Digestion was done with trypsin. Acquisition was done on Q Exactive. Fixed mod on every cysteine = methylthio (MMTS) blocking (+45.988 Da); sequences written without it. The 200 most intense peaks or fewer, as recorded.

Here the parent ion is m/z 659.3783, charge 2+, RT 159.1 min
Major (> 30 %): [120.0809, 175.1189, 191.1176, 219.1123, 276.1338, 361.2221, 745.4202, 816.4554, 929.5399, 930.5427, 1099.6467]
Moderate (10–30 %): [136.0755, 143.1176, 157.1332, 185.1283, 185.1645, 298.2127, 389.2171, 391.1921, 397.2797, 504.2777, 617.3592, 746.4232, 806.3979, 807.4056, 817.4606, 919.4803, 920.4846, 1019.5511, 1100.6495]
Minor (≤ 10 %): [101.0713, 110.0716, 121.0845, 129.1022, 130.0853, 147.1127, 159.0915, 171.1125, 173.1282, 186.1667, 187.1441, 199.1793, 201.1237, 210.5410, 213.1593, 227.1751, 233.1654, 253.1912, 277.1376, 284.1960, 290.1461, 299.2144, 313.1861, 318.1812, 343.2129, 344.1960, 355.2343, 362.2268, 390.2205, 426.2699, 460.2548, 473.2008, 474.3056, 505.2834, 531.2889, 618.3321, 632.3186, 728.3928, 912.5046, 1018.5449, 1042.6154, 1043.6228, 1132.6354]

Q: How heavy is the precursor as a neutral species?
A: 1316.742 Da, which is the difference m/z − 1.00728 multiplied by 2.

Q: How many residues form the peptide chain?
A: Residues: 12.

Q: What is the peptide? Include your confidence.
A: AFGILAQLITDR
Conf.: near certain, 99%

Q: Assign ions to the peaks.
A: 101.0713 = Imm-Q | 120.0809 = Imm-F | 121.0845 = Imm-F isotope | 143.1176 = internal-GI-CO | 157.1332 = internal-LA-CO | 171.1125 = internal-GI | 175.1189 = y1 | 185.1283 = internal-LA | 191.1176 = a2 | 199.1793 = internal-IL-CO | 219.1123 = b2 | 227.1751 = internal-IL | 276.1338 = b3 | 277.1376 = b3 isotope | 284.1960 = internal-GIL | 290.1461 = y2 | 298.2127 = internal-ILA | 313.1861 = internal-LAQ | 318.1812 = internal-FGI | 355.2343 = internal-QLI | 361.2221 = a4 | 362.2268 = a4 isotope | 389.2171 = b4 | 390.2205 = b4 isotope | 391.1921 = y3 | 426.2699 = internal-ILAQ | 504.2777 = y4 | 505.2834 = y4 isotope | 617.3592 = y5 | 728.3928 = y6-NH3 | 745.4202 = y6 | 746.4232 = y6 isotope | 816.4554 = y7 | 817.4606 = y7 isotope | 912.5046 = y8-NH3 | 929.5399 = y8 | 930.5427 = y8 isotope | 1042.6154 = y9 | 1043.6228 = y9 isotope | 1099.6467 = y10 | 1100.6495 = y10 isotope

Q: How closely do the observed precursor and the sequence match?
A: Computed m/z 659.3799, giving -2.4 ppm error.

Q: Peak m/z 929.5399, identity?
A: You are looking at y8 at m/z 929.5399, which corresponds to the last 8 residues (LAQLITDR), charge 1+.